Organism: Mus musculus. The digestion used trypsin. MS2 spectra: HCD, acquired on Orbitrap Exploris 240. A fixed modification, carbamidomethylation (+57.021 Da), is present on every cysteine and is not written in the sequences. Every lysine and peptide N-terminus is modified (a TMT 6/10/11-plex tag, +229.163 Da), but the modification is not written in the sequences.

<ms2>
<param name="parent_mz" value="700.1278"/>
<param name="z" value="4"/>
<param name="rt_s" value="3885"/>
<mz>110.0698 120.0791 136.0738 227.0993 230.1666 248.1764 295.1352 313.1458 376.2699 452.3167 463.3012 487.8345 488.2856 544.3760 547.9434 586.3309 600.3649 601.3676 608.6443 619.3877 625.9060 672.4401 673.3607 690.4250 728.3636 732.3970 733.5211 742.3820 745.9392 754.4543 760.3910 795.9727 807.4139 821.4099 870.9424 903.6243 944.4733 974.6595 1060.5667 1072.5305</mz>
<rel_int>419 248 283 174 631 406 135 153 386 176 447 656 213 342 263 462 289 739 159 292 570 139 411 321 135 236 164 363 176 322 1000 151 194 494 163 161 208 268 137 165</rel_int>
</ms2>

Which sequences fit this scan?
* ALGDSSPSQAM(+15.99)QEYIAAVKK - almost certain

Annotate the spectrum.
y1 (376.2699); y2 (733.5211); y4 (903.6243); y4(2+) (452.3167); y5 (974.6595); y5(2+) (487.8345); y6(2+) (544.3760); y7(2+) (625.9060); y8(2+) (690.4250); y9(2+) (754.4543); b4 (586.3309); b5 (673.3607); b6 (760.3910); b8 (944.4733); b9 (1072.5305); y9-17(2+) (745.9392); b6-18 (742.3820); a6 (732.3970); PSQ-18 internal (295.1352); PSQ internal (313.1458); Y immonium (136.0738); tag ion (230.1666)

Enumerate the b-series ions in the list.
b4, b5, b6, b8 and b9.

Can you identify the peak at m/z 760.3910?
m/z 760.3910 is identified as b6, representing the first 6 residues (ALGDSS), charge 1+.